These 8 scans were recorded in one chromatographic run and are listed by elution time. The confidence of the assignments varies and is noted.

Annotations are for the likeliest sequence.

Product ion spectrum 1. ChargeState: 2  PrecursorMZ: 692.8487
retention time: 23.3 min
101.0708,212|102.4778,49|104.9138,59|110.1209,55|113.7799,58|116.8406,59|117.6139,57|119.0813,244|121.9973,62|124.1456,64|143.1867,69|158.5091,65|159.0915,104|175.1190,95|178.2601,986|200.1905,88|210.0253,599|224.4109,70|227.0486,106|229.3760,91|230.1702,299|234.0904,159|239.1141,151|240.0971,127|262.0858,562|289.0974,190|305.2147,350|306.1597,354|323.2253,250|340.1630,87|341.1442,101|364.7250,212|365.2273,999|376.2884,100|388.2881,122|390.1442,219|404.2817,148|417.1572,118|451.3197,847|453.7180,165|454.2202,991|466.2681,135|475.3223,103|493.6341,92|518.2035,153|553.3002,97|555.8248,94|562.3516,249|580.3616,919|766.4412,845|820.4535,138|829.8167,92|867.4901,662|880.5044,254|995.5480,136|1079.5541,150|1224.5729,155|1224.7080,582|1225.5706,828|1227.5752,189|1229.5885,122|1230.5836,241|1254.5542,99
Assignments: y1 +K[TMTpro] at 451.32 | y2 +E at 580.36 | y3 +W at 766.44 | y4 +T at 867.49 | y5 +Q at 995.55 | b2 +TC[Carbamidomethyl] at 262.09 | b3 +Q at 390.14 | b4 +Q at 518.20 | y2-H2O at 562.35 | y6-H2O++ at 553.30 | a2 at 234.09 | int C[Carbamidomethyl]QQ at 417.16 | immonium Q at 101.07 | immonium W at 159.09 | intact tag at 305.21
Rank 1: TC[Carbamidomethyl]QQTWEK[TMTpro] [99%]
Mass error: +3.7 ppm
Protein: V-type proton ATPase subunit C 1 (Atp6v1c1, Q9Z1G3)
Residues: 14-21

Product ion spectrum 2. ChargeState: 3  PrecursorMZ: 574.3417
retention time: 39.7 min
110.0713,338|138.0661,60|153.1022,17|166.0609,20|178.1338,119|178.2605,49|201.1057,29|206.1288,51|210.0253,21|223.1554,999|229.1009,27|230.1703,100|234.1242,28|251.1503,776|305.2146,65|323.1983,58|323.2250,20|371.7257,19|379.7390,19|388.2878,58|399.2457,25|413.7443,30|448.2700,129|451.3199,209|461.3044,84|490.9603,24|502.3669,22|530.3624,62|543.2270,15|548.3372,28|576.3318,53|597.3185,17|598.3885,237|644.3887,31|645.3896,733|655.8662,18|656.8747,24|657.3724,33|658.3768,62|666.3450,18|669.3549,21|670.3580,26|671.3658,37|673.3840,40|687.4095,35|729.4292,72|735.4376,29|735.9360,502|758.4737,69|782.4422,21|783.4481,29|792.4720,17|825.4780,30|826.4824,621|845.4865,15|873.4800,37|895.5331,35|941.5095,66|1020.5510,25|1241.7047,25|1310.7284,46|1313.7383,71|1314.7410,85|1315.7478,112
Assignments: y1 +K[TMTpro] at 451.32 | y2 +F at 598.39 | y3 +M at 729.43 | y4 +P at 826.48 | y4++ at 413.74 | y5 +D at 941.51 | y6++ +K[TMTpro] at 687.41 | y7++ +P at 735.94 | y7+++ at 490.96 | y8++ +L at 792.47 | b2 +HL at 251.15 | b5 +PK[TMTpro]D at 895.53 | b5++ at 448.27 | a2 at 223.16 | int PM-CO at 201.11 | int PM at 229.10 | int PK[TMTpro]-CO at 502.37 | int PK[TMTpro] at 530.36 | int K[TMTpro]D at 548.34 | int PK[TMTpro]D at 645.39 | int LPK[TMTpro]D at 758.47 | int PK[TMTpro]DPM at 873.48 | int PK[TMTpro]DPMF at 1020.55 | immonium H at 110.07 | intact tag at 305.21
Rank 1: HLPK[TMTpro]DPMFK[TMTpro] [99%]
Mass error: +2.4 ppm

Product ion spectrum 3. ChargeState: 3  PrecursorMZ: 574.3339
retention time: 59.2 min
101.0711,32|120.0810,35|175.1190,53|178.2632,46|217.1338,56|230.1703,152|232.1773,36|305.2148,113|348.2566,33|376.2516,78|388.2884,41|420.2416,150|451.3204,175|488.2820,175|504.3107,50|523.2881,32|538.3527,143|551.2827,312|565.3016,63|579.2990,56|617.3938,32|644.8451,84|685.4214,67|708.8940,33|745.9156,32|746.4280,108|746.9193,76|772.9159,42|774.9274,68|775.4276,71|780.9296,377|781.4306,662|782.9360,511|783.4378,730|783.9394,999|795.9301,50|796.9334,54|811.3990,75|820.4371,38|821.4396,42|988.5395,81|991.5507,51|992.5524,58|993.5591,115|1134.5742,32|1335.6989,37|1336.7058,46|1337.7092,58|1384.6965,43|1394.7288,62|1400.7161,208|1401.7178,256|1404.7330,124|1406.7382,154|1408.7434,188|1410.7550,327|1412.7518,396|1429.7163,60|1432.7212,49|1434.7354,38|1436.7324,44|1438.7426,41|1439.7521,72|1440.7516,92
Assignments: none made
Rank 1: no confident match

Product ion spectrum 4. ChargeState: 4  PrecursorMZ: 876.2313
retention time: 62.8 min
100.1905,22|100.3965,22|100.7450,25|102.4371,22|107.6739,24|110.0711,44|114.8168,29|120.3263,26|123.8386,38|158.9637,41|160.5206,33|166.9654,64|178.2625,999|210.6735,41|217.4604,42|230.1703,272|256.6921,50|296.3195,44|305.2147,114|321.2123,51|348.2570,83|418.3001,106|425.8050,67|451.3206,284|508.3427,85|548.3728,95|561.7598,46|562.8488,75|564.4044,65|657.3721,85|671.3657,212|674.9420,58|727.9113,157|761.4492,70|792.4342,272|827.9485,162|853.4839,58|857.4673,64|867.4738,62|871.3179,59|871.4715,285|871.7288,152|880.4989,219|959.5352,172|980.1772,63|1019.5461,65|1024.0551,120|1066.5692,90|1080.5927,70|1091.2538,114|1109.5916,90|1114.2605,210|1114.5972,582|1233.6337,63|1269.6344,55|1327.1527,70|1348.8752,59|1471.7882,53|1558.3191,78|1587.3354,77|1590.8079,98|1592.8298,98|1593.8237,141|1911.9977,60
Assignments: y1 +K[TMTpro] at 451.32 | y2 +L at 564.40 | y12++ at 880.50 | y14++ +AS at 959.54 | y15++ +E at 1024.06 | y16++ +L at 1080.59 | b1 +[TMTpro]-L at 418.30 | b2++ +K[TMTpro] at 425.81 | b4++ +NC[Carbamidomethyl] at 562.85 | b6++ +GC[Carbamidomethyl] at 671.37 | b7++ +L at 727.91 | b8++ +E at 792.43 | b9++ +A at 827.95 | b10++ +S at 871.47 | precursor-NH3++++ at 871.73 | intact tag at 305.21
Rank 1: [TMTpro]-LK[TMTpro]NC[Carbamidomethyl]GC[Carbamidomethyl]LEASPSLEQLREENLK[TMTpro] with an M+1 precursor [90%]
Protein: Arginine--tRNA ligase, cytoplasmic (Rars1, Q9D0I9)
Residues: 29-50

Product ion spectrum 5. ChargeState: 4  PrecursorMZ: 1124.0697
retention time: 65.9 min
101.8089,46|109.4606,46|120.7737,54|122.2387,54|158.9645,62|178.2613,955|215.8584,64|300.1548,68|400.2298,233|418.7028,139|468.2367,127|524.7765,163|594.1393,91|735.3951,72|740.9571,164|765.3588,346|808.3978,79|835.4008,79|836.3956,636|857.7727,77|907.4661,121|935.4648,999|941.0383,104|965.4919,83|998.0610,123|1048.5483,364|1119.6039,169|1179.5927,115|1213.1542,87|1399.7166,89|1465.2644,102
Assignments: y3 +PQR at 400.23 | y7++ at 740.96 | y11++ at 941.04 | y12++ +N at 998.06 | y14++ +NE at 1119.60 | y20++ at 1399.72 | b4 at 765.36 | b5 +A at 836.40 | b6 +V at 935.46 | b7 +L at 1048.55 | b8 +M at 1179.59 | a5 at 808.40 | a6 at 907.47
Rank 1: [TMTpro]-TDEDAVLMDGLTESDTASVNENGLDDSEK[TMTpro]K[TMTpro]PQR with an M+1 precursor [90%]
Protein: RNA-binding protein FXR1 (Fxr1, Q61584)
Residues: 540-572

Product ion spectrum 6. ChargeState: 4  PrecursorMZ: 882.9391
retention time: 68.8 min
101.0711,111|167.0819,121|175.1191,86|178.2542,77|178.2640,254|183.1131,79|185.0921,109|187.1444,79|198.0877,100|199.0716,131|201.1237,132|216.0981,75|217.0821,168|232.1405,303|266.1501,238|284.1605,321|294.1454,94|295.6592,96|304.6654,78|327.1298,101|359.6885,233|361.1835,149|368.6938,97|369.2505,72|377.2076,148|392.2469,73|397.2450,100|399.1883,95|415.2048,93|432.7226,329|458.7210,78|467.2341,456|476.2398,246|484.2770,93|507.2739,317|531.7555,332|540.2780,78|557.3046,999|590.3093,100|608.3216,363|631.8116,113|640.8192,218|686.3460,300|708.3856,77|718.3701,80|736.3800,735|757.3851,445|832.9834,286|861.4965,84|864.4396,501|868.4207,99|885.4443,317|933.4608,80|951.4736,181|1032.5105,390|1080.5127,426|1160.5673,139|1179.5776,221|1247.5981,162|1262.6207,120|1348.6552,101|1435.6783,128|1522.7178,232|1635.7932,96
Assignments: y1 +R at 175.12 | y2 +G at 232.14 | y3 +E at 361.18 | y5 +PV at 557.30 | y6 +E at 686.35 | y7 +A at 757.39 | y8 +Q at 885.44 | y9 +F at 1032.51 | y10 +Q at 1160.57 | y11 +S at 1247.60 | y12 +T at 1348.66 | y13 +S at 1435.68 | y14 +S at 1522.72 | y15 +L at 1635.79 | b1 +[TMTpro]-S at 392.25 | b2 +D at 507.27 | b3 +T at 608.32 | b4 +Q at 736.38 | b5 +Q at 864.44 | b6 +S at 951.47 | b7 +E at 1080.51 | b8 +V at 1179.58 | y5-NH3 at 540.28 | y8-NH3 at 868.42 | b3-H2O at 590.31 | b4-H2O at 718.37 | b6-H2O at 933.46 | b9-H2O at 1262.62 | a4 at 708.39 | int PS-H2O at 167.08 | int VT-H2O at 183.11 | int PS at 185.09 | int QS-H2O at 198.09 | int DT-H2O at 199.07 | int VT at 201.12 | int QS at 216.10 | int DT at 217.08 | int PSV-H2O at 266.15 | int PSV at 284.16 | int PSVL at 397.25 | int PSVLS at 484.28 | immonium Q at 101.07
Rank 1: [TMTpro]-SDTQQSEVTLSEPSVLSSTSQFQAEPVEGR with an M+1 precursor [99%]

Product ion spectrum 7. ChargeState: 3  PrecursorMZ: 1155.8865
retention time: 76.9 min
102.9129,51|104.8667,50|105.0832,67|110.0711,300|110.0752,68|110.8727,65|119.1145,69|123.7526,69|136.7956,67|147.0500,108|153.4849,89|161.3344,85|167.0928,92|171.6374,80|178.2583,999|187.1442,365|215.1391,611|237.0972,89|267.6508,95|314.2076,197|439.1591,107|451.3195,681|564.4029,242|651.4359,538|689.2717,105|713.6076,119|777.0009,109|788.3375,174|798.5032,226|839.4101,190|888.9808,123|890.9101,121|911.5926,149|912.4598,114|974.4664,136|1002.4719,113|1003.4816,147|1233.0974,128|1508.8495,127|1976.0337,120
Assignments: y1 +K[TMTpro] at 451.32 | y2 +I at 564.40 | y3 +S at 651.44 | y4 +F at 798.50 | y5 +I at 911.59 | y13++ at 912.46 | b2 +TL at 215.14 | b3 +V at 314.21 | b7 at 839.41 | b8 +Y at 1002.47 | a2 at 187.14 | int GHED at 439.16 | immonium H at 110.07
Rank 1: TLVLDC[Carbamidomethyl]HYPEDEIGHEDEAESDIFSIK[TMTpro] [90%]
Mass error: +3.5 ppm
Protein: Complement component 1 Q subcomponent-binding protein, mitochondrial (C1qbp, O35658)
Residues: 177-203

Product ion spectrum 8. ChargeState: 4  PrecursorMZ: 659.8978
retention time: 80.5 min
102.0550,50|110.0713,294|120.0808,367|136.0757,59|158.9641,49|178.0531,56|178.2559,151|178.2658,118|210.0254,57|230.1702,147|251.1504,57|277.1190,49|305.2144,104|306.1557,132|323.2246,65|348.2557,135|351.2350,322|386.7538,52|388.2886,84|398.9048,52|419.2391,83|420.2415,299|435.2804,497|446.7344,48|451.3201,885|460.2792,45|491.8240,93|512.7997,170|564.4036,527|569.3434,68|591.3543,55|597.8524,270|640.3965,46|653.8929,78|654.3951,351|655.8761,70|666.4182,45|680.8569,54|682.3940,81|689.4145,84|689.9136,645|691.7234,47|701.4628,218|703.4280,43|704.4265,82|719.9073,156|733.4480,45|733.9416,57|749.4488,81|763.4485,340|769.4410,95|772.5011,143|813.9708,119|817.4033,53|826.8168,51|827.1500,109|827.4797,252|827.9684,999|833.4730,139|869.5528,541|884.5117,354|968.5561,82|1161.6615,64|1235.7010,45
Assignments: y1 +K[TMTpro] at 451.32 | y2 +I at 564.40 | y3 +H at 701.46 | y3++ at 351.24 | y4 +A at 772.50 | y4++ at 386.75 | y5 +P at 869.55 | y5++ at 435.28 | y6++ +I at 491.82 | b1 +[TMTpro]-N[Deamidated] at 420.24 | b4++ +GK[TMTpro]D at 512.80 | b5++ +L at 569.34 | b6++ +G at 597.85 | b7++ +L at 654.40 | b8++ +A at 689.91 | b9++ +F at 763.45 | b10++ +E at 827.97 | b11++ +I at 884.51 | b13++ +PA at 968.56 | b14+++ +H at 691.72 | int HI at 251.15 | int FE at 277.12 | int PAH at 306.16 | int IPAH at 419.24 | immonium E at 102.06 | immonium H at 110.07 | immonium F at 120.08 | intact tag at 305.21
Rank 1: [TMTpro]-N[Deamidated]GK[TMTpro]DLGLAFEIPAHIK[TMTpro] [99%]
Mass error: +3.9 ppm
Protein: ATP-dependent RNA helicase DDX1 (Ddx1, Q91VR5)
Residues: 208-223

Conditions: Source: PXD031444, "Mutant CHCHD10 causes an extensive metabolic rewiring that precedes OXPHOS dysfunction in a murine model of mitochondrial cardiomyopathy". The material is from Mus musculus. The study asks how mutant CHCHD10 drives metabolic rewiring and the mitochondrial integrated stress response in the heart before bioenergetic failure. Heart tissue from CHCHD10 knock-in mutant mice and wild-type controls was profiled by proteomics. Conditions of this sample: material: heart. Protease: trypsin. Measured on Orbitrap Fusion Lumos (HCD).